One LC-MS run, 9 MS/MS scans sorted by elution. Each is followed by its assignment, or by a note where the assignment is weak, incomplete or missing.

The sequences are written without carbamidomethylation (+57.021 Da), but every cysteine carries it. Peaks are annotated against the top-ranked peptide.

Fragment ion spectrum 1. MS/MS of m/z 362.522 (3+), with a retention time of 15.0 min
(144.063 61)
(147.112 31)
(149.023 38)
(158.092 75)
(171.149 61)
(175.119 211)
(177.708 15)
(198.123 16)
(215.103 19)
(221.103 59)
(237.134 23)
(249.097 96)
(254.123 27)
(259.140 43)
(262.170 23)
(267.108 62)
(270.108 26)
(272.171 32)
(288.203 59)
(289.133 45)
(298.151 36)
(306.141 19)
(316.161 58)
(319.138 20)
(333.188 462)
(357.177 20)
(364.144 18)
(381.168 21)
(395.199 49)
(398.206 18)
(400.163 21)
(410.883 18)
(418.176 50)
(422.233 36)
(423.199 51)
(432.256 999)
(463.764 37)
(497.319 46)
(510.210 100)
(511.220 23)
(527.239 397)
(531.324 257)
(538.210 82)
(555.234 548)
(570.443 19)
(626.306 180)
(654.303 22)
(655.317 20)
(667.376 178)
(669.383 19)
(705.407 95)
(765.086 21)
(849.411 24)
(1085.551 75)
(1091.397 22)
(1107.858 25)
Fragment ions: 175.119: y1; 333.188: y3; 432.256: y4; 531.324: y5; 289.133: b2; 418.176: b3; 555.234: b4; 654.303: b5; 158.092: y1-NH3; 259.140: y2-NH3; 316.161: y3-NH3; 400.163: b3-H2O; 538.210: b4-NH3; 319.138: b5-NH3^2+; 527.239: a4; 626.306: a5; 1085.551: p; 237.134: internal HV; 249.097: internal EH-H2O; 267.108: internal EH
Best match: CKEHVVGTR 99%
Protein match: Laminin subunit beta-2 (LAMB2, P55268) | Order taken from the database: C1-K2, G7-T8

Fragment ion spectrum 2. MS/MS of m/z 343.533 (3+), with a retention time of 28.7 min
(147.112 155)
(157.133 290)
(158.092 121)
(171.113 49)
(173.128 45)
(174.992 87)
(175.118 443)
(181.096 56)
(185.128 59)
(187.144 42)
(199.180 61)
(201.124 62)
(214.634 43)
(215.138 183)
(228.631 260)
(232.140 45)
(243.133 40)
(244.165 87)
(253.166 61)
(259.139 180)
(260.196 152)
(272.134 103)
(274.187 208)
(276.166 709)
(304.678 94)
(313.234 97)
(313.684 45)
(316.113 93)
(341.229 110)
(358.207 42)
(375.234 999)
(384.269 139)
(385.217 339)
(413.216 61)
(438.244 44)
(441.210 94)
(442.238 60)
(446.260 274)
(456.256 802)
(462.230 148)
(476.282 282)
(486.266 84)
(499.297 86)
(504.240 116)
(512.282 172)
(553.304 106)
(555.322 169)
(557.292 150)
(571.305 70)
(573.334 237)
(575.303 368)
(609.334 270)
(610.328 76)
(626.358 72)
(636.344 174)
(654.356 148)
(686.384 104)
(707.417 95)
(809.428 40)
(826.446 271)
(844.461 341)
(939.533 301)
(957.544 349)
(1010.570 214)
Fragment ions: 175.118: y1; 276.166: y2; 375.234: y3; 476.282: y4; 573.334: y5; 844.461: y7; 957.544: y8; 185.128: b2; 341.229: b3; 456.256: b4; 228.631: b4^2+; 553.304: b5; 654.356: b6; 158.092: y1-NH3; 259.139: y2-NH3; 358.207: y3-NH3; 555.322: y5-H2O; 826.446: y7-H2O; 939.533: y8-H2O; 438.244: b4-H2O; 636.344: b6-H2O; 157.133: a2; 313.234: a3; 626.358: a6; 173.128: internal TV-CO; 201.124: internal TV; 272.134: internal RD; 385.217: internal LRD
Best match: ALRDPTVTR 99%
Protein match: Laminin subunit alpha-5 (LAMA5, O15230) | Order taken from the database: none

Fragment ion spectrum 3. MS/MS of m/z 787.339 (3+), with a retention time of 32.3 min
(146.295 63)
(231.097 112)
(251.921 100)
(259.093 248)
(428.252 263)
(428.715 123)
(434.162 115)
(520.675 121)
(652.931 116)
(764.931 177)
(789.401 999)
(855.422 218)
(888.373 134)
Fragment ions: 428.252: y4; 855.422: y8; 259.093: b2; 231.097: a2
Best match: EEVDEDRDVDESSPQDSPPSK 60%

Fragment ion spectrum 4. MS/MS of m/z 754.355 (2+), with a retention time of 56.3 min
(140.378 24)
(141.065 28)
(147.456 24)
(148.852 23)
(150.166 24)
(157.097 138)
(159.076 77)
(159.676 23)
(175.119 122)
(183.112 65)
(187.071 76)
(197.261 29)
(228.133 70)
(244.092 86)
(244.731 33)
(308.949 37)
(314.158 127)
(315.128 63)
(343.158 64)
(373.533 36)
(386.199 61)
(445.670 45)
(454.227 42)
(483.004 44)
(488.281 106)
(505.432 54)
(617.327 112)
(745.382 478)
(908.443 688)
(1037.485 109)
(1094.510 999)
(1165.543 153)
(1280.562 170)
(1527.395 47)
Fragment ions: no assignments
Best match: none found

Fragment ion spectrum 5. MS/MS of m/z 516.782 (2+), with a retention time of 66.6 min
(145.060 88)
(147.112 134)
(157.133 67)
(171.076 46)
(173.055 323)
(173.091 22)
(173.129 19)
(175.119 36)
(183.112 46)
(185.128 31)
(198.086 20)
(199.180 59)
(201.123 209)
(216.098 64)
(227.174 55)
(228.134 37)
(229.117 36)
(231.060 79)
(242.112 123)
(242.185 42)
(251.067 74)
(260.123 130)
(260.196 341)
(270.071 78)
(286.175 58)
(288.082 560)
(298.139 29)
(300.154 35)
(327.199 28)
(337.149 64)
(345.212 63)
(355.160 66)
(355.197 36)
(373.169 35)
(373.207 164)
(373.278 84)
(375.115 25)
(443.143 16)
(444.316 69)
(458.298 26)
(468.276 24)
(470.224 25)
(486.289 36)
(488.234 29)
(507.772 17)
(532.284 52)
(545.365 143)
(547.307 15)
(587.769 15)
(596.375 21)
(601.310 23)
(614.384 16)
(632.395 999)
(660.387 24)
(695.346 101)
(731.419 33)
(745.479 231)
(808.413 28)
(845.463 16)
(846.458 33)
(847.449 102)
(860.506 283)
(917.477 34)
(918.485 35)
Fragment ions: 147.112: y1; 260.196: y2; 373.278: y3; 444.316: y4; 545.365: y5; 632.395: y6; 745.479: y7; 860.506: y8; 173.055: b2; 288.082: b3; 242.185: y2-H2O; 614.384: y6-H2O; 270.071: b3-H2O; 145.060: a2; 507.772: p-H2O^2+; 157.133: internal AI-CO; 173.091: internal TA; 173.129: internal LS-CO; 183.112: internal LS-H2O; 185.128: internal AI; 199.180: internal IL-CO; 201.123: internal LS; 227.174: internal IL; 229.117: internal DL; 231.060: internal DD; 242.112: internal STA-H2O; 260.123: internal STA; 286.175: internal TAI; 373.207: internal LSTA
Best match: GDDLSTAILK 99%
Protein match: Transitional endoplasmic reticulum ATPase (VCP, P55072) | Order taken from the database: G1-D2

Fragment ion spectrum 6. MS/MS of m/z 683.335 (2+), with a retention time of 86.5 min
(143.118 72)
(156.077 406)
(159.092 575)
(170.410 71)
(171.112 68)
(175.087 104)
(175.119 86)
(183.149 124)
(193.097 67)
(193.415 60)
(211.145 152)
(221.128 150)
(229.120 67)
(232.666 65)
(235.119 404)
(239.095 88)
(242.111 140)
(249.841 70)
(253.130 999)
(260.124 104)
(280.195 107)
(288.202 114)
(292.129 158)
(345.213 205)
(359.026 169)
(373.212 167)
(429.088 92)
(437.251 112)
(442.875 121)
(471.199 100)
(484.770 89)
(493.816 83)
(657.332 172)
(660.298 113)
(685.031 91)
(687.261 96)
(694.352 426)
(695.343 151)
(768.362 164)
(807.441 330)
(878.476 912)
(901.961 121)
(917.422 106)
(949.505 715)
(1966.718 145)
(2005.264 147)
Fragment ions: no assignments
Best match: unknown

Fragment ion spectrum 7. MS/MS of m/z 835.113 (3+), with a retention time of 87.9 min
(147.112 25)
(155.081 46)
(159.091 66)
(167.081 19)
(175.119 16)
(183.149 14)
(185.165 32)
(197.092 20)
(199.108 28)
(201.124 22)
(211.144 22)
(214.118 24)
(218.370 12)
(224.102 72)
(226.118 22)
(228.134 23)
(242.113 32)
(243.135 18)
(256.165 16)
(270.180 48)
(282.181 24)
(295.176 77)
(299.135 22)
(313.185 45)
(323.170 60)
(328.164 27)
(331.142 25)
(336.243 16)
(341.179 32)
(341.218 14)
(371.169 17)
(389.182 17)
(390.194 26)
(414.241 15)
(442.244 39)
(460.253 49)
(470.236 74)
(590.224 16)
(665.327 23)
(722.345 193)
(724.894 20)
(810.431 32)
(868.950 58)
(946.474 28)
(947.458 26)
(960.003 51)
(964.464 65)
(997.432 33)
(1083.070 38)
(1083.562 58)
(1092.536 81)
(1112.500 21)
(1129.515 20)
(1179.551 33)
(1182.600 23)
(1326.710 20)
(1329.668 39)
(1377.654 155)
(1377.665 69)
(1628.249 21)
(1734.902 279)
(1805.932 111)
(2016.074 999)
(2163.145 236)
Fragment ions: no assignments
Best match: none found

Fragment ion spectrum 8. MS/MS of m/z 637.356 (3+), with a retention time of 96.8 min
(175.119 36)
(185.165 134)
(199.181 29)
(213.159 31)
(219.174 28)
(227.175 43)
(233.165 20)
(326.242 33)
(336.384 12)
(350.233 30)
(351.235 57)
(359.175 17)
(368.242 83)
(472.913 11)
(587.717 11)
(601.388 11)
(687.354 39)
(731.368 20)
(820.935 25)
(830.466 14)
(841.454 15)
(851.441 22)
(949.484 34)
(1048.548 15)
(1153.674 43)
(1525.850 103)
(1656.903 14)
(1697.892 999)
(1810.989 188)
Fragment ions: 175.119: y1; 830.466: y6; 1153.674: y9; 1525.850: y12; 820.935: y13^2+; 1697.892: y14; 1810.989: y15; 213.159: b2; 185.165: a2; 199.181: internal LL-CO; 227.175: internal LL; 326.242: internal LLV
Best match: VLGDSERPLLVQELWR 90%
Protein match: Ras-interacting protein 1 (RASIP1, Q5U651) | Order taken from the database: S5-R7, P8-L10, V11-W15

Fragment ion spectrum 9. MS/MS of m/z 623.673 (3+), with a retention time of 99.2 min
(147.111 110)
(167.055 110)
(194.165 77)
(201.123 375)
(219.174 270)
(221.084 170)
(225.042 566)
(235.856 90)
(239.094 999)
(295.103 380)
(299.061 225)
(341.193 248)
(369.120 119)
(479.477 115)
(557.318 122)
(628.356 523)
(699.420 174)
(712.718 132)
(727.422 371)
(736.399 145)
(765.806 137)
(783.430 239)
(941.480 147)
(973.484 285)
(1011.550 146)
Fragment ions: 147.111: y1; 341.193: y3; 783.430: y7; 1011.550: y9; 557.318: b5; 628.356: b6; 727.422: b7; 973.484: b9
Best match: RPFGVAVMDITDIIHGK 99%
Protein match: Dedicator of cytokinesis protein 5 (DOCK5, Q9H7D0) | Order taken from the database: R1-V5, T11-I14, H15-G16

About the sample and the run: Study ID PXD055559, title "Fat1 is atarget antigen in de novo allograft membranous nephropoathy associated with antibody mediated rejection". The sample was obtained from Homo sapiens. The study searched for the target antigen of PLA2R-negative de novo membranous nephropathy in kidney allografts by laser microdissection of glomeruli and mass spectrometry. Glomeruli from de novo membranous nephropathy cases with concurrent antibody-mediated rejection were analysed. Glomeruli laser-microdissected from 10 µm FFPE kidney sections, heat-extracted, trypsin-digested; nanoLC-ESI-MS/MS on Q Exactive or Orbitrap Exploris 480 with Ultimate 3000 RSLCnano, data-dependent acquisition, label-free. Conditions of this sample: material: kidney allograft glomeruli (laser-microdissected, FFPE). The proteins had been digested by trypsin.